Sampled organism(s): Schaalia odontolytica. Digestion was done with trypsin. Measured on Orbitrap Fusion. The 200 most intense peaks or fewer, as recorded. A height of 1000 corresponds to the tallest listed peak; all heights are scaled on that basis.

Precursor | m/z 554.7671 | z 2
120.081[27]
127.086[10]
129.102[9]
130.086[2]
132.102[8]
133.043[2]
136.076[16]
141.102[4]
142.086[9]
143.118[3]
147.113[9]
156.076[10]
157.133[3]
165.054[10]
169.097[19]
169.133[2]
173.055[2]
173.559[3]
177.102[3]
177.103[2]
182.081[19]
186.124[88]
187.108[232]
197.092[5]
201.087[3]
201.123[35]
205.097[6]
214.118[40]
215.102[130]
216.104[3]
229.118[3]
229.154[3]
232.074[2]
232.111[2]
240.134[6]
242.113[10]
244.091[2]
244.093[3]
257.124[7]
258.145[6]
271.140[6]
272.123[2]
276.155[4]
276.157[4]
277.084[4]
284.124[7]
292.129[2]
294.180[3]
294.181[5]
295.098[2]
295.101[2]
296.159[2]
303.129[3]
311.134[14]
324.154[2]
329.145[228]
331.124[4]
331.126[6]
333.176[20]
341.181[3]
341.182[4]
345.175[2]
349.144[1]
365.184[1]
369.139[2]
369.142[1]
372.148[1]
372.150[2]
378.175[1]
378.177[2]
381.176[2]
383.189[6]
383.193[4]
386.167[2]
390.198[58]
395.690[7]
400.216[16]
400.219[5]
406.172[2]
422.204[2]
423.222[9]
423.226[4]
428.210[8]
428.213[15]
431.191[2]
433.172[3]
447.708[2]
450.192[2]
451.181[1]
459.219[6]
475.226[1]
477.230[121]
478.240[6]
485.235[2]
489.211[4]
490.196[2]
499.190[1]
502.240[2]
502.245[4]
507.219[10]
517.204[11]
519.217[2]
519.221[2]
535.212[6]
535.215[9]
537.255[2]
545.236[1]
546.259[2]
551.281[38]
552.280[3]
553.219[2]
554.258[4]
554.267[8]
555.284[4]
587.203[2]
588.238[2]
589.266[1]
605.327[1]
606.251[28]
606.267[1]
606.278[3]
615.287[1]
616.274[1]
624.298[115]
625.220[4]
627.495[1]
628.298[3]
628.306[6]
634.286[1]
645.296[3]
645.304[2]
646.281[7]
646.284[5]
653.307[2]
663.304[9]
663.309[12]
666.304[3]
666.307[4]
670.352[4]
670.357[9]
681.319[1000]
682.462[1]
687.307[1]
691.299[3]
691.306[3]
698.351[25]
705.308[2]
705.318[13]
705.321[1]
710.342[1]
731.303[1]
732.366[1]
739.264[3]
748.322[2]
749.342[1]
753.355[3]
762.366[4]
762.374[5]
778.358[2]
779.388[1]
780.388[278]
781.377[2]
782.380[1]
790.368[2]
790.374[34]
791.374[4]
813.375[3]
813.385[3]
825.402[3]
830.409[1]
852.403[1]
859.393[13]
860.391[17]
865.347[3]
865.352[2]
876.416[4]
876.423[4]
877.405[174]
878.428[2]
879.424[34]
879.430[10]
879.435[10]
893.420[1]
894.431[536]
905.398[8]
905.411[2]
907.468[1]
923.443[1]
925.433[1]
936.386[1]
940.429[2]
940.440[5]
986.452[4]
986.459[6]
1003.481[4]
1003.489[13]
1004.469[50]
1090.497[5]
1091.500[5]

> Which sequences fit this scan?
1. DVNVGFSGGEK - 0.99

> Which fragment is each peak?
| m/z | ion |
|---|---|
| 120.08 | immonium F |
| 129.10 | y1-H2O |
| 130.09 | y1-NH3 |
| 147.11 | y1 |
| 177.10 | GF-CO internal |
| 186.12 | VN-CO internal |
| 187.11 | a2 |
| 197.09 | b2-H2O |
| 205.10 | GF internal |
| 214.12 | VN internal |
| 215.10 | b2 |
| 216.10 | b2 iso1 |
| 244.09 | GGE internal |
| 258.15 | y2-H2O |
| 271.14 | NVG internal |
| 276.16 | y2 |
| 292.13 | GFS internal |
| 311.13 | b3-H2O |
| 329.15 | b3 |
| 331.12 | SGGE internal |
| 333.18 | y3 |
| 390.20 | y4 |
| 400.22 | a4 |
| 428.21 | b4 |
| 459.22 | y5-H2O |
| 477.23 | y5 |
| 485.24 | b5 |
| 624.30 | y6 |
| 663.31 | y7-H2O |
| 681.32 | y7 |
| 762.37 | y8-H2O |
| 780.39 | y8 |
| 876.42 | y9-H2O |
| 877.41 | y9-NH3 |
| 894.43 | y9 |

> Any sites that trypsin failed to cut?
Count: 0.